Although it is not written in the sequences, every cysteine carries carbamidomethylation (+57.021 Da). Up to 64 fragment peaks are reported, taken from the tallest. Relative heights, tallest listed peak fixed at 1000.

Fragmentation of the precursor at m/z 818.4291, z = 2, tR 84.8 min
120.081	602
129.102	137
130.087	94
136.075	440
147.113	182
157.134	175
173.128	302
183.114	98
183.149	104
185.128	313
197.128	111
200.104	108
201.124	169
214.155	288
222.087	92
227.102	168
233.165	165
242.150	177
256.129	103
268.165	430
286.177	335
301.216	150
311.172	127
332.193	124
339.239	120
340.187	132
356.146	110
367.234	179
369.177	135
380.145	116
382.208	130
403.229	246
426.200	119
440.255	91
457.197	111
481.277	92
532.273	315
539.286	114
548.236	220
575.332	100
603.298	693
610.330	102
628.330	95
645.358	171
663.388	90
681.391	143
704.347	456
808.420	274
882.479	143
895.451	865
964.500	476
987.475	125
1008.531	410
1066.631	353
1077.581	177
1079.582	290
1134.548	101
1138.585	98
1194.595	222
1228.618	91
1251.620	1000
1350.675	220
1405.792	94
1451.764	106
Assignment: IATVGDAISYIEANAK, 0.99
Mods: none
Chemical formula: C72H118N18O25
Theoretical neutral mass: 1634.8516 Da
Precursor mass error: -4.8 ppm
Intensity explained: 48%
Bonds covered: 13 of 15
Protein: Acyl carrier protein (acpP, D8DXQ0)
Residues: 63-78
Observed mass: 1634.844 Da
Fragment matches: 129.102 -> y1-H2O, 130.087 -> y1-NH3, 136.075 -> Imm-Y, 147.113 -> y1, 157.134 -> a2, 185.128 -> b2, 201.124 -> y2-NH3, 268.165 -> b3-H2O, 286.177 -> b3, 332.193 -> y3, 367.234 -> b4-H2O, 403.229 -> y4, 532.273 -> y5, 539.286 -> b6-H2O, 628.330 -> b7, 645.358 -> y6, 808.420 -> y7, 895.451 -> y8, 1008.531 -> y9, 1079.582 -> y10, 1194.595 -> y11, 1251.620 -> y12, 1350.675 -> y13

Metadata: Species of origin: Segatella baroniae B14. Sample conditions: strain: B14; material: cells; medium: M2-B. Peptides were generated by digestion with trypsin. For these measurements the instrument was Q Exactive HF and fragmentation was done by HCD.